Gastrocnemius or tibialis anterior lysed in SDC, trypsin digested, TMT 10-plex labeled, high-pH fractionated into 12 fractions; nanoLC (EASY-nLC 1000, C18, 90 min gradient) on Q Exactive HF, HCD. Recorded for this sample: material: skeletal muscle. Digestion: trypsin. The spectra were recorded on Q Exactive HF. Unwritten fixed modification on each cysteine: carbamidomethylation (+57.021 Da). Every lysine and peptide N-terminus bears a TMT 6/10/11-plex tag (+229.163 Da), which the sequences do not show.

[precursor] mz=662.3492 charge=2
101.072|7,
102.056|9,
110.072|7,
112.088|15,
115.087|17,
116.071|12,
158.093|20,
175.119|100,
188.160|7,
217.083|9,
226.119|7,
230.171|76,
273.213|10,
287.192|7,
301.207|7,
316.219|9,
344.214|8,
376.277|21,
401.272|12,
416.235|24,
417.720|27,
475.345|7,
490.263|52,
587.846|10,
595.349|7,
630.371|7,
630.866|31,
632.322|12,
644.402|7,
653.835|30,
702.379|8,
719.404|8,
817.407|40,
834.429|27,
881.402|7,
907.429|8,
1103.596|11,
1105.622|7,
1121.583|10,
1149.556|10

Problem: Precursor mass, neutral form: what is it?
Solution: 1322.684 Da, from (m/z − 1.00728) × 2.

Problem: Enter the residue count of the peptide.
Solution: It has 9 residues.

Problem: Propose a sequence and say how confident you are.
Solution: GRFEDVSER [99%]

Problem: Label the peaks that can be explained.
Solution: [(102.056, "E immonium"), (112.088, "R-NH3 immonium"), (158.093, "y(1)-NH3"), (175.119, "y(1)"), (217.083, "SE internal"), (230.171, "tag ion"), (287.192, "b(1)"), (417.720, "b(5)^2"), (490.263, "y(4)"), (653.835, "parent-NH3^2"), (702.379, "b(4)-NH3"), (719.404, "b(4)"), (817.407, "b(5)-NH3"), (834.429, "b(5)"), (881.402, "y(7)")]

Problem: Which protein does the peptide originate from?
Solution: Glutathione synthetase (Gss, P51855), residues 237 to 245 (not unique: other genes encoding it, 1).

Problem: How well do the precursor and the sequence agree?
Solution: With a calculated m/z of 662.3464, the error comes to +4.3 ppm.

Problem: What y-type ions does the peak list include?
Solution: y1, y4 and y7.